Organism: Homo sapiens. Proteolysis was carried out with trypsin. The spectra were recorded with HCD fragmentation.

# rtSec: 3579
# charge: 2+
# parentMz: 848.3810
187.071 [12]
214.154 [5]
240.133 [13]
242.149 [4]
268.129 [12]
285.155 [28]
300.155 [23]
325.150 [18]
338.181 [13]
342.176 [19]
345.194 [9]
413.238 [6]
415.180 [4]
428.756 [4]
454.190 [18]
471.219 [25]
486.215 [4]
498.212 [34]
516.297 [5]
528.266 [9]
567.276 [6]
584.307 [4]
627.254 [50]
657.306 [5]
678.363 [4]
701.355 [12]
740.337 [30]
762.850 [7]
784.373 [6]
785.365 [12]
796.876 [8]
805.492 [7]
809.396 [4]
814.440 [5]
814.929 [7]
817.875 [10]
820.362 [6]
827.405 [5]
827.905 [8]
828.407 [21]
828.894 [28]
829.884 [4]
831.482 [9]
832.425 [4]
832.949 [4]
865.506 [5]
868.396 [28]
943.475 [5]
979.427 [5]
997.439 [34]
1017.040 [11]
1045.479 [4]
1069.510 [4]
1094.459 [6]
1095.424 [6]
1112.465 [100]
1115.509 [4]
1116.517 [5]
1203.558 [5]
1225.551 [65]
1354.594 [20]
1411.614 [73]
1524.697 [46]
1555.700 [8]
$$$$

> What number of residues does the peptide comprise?
Residue count: 13.

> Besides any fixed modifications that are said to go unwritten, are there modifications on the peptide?
Yes (carbamylation on the N-terminus and carbamidomethylation on C11).

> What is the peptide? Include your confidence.
(carb)-QIGEIDEQIEC(cam)YR
Certainty: 99%
Could also be: none in contention

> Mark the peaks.
- y8, 1112.465
- y11, 1411.614
- y9, 1225.551
- y4, 627.254
- y12, 1524.697
- y3, 498.212
- y7, 997.439
- y5, 740.337
- b2, 285.155
- y6, 868.396
- b4, 471.219
- internal IGE, 300.155
- y10, 1354.594
- b3, 342.176
- b3-NH3, 325.150
- b4-NH3, 454.190
- y2, 338.181
- internal GE, 187.071
- b2-NH3, 268.129
- y12++, 762.850
- b5-NH3, 567.276
- y8-H2O, 1094.459
- internal IGEI, 413.238
- internal QI-CO, 214.154
- y7-H2O, 979.427
- b5, 584.307
- internal GEID, 415.180
- b9, 1069.510
- internal IDEQ, 486.215
- internal QI, 242.149

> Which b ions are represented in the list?
b2, b3, b4, b5 and b9.

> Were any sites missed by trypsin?
Zero.

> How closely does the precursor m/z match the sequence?
Calc. m/z 848.3858, error -5.6 ppm.